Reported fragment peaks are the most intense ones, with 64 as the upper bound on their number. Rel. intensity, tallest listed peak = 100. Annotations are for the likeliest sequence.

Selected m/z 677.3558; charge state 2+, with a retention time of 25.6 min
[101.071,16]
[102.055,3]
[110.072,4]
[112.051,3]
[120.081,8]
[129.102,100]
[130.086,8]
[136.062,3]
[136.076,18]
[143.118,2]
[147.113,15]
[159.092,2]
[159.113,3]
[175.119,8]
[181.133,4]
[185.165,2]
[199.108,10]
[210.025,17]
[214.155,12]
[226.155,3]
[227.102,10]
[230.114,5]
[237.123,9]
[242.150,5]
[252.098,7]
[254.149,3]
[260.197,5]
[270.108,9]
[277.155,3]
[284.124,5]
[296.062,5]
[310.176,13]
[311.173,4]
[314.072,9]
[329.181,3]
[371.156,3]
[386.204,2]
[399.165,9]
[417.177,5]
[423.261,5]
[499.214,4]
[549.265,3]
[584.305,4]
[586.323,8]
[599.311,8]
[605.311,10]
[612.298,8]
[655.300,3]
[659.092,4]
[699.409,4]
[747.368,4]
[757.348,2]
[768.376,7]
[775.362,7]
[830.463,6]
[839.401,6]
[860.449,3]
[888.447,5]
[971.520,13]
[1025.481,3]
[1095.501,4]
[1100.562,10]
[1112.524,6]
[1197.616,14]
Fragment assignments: 147.113 (y1); 310.176 (y2); 423.261 (y3); 586.323 (y4); 699.409 (y5); 971.520 (y8); 1100.562 (y9); 1197.616 (y10); 599.311 (y10^2+); 254.149 (b2); 655.300 (b6); 130.086 (y1-17); 129.102 (a1); 226.155 (a2); 199.108 (int PE-28); 214.155 (int QL-28); 227.102 (int PE); 242.150 (int QL); 277.155 (int LY); 284.124 (int PEG); 311.173 (int SQL-18); 329.181 (int SQL); 371.156 (int PEGS); 386.204 (int GSQL); 499.214 (int PEGSQ); 612.298 (int PEGSQL); 101.071 (imm. Q); 102.055 (imm. E); 136.076 (imm. Y)
Possible peptides:
  (cam)-VPEGSQLYLYK (fairly high)
Calculated mass: 1352.6976 Da; Mass error: -0.4 ppm; Backbone bonds with an ion: 8 of 10; Observed mass: 1352.697 Da; Order taken from the database: G4-Q6

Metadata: organism=Methylomonas sp. Conditions of this sample: strain: DH-1; material: cells; medium: nitrate mineral salts medium with 20% methane. Digest: trypsin. MS instrument: Q Exactive Plus | fragmentation: HCD.